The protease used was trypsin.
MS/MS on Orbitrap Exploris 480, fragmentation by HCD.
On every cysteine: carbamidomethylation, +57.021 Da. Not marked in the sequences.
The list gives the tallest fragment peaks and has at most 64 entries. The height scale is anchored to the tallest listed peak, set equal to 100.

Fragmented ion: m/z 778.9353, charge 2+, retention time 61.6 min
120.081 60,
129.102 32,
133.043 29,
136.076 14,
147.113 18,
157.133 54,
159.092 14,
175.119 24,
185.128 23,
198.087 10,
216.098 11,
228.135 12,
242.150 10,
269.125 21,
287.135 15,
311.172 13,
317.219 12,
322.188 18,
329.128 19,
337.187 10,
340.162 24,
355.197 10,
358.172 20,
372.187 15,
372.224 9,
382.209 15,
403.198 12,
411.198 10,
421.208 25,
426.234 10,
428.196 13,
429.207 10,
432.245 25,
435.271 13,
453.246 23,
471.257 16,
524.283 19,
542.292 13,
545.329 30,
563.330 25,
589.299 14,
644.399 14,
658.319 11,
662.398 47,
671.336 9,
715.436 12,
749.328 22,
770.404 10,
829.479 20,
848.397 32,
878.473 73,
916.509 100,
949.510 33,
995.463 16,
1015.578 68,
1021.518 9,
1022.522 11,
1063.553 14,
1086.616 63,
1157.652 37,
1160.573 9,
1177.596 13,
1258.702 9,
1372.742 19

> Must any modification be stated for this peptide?
No modification to report.

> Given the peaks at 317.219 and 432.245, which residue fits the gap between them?
gap=115.026; residue=aspartate (D); residue mass=115.027

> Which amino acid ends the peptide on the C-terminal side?
Lysine, K.

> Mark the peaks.
y9 = 916.509; y10 = 1015.578; y11 = 1086.616; a2 = 157.133; y12 = 1157.652; y1-H2O = 129.102; y5 = 545.329; y4 = 432.245; b2 = 185.128; b6-H2O = 453.246; y8 = 829.479; y15 = 1372.742; b7-H2O = 524.283; y1 = 147.113; b6 = 471.257; b5-H2O = 382.209; int(GGTA) = 287.135; int(AVSN) = 372.187; y6 = 644.399; b7 = 542.292; y7 = 715.436; y3 = 317.219; int(LGG) = 228.135; int(GGT) = 216.098; int(GGT-H2O) = 198.087; b3 = 242.150; y13 = 1258.702

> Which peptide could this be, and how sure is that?
ALGGTAAVSNAVIDAVK (prob. 0.99)